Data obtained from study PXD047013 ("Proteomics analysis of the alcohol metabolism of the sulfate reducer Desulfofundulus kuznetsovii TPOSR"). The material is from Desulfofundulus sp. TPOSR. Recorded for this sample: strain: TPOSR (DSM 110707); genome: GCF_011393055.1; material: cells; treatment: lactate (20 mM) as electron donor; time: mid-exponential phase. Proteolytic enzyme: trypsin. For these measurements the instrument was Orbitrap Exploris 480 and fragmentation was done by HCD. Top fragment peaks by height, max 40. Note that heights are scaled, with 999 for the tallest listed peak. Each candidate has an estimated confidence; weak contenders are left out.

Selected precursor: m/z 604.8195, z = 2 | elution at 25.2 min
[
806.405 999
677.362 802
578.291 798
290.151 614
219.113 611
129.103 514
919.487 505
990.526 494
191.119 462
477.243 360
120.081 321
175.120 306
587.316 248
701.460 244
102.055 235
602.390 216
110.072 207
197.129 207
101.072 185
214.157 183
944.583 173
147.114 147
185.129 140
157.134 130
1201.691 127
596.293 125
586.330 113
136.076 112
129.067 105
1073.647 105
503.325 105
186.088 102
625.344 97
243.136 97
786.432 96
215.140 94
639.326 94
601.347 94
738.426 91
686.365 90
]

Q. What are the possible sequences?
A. AFALEVTGASSR
ID confidence: high
Other contenders: nothing close

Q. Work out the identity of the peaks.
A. internal-GA-28 101.072; Imm-E 102.055; Imm-F 120.081; internal-GA 129.067; internal-AL-28 157.134; y1 175.120; internal-AL 185.129; a2 191.119; internal-LE-28 215.140; b2 219.113; internal-LE 243.136; b3 290.151; y5 477.243; y6 578.291; y7 677.362; y8 806.405; y9 919.487; y10 990.526